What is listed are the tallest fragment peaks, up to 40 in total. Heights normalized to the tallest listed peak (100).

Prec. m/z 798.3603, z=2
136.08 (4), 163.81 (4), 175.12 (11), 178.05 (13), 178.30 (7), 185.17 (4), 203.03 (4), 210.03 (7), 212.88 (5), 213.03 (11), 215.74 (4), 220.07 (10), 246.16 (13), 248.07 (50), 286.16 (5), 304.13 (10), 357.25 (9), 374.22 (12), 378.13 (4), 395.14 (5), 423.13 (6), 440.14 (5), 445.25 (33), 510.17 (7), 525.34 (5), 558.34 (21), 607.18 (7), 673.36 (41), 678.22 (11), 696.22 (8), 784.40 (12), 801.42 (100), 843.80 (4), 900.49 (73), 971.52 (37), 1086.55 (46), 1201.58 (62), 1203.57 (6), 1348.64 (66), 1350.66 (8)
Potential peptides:
1. SC(cam)FDDAVQDIAQAR, 99%
Elemental formula: C65H102N20O25S | Calculated mass: 1594.7046 Da | Cleavages seen: 12 of 13 | Source protein: Kelch domain-containing protein 4 (Klhdc4, Q921I2) | Residues the ladder does not order: S1-C2
Labelled peaks: y1 175.12, a2 220.07, y2 246.16, b2 248.07, y3 374.22, int FDD 378.13, b3 395.14, int C(cam)FD 423.13, y4 445.25, b4 510.17, y5 558.34, b5-H2O 607.18, y6 673.36, b6-H2O 678.22, b6 696.22, y7-NH3 784.40, y7 801.42, y8 900.49, y9 971.52, y10 1086.55, y11 1201.58, y12 1348.64

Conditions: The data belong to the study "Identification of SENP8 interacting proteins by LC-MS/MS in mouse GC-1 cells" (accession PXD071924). Biological source: Mus musculus. Anti-Flag immunoprecipitation from transfected GC-1 cell lysates, SDS-PAGE, in-gel reduction, alkylation and tryptic digestion, C18 StageTip cleanup; nanoLC (Easy-nLC 1200) on Orbitrap Fusion Lumos, data-dependent HCD, label-free quantification. Sample conditions: strain: GC-1 spermatogonial cell line; material: cell lysate; extract: anti-Flag immunoprecipitation, in-gel digest. Digest: trypsin. Tandem mass spectra were obtained on Orbitrap Fusion Lumos. The peak lists were processed by MaxQuant, which moves fragments of known charge to their 1+ m/z.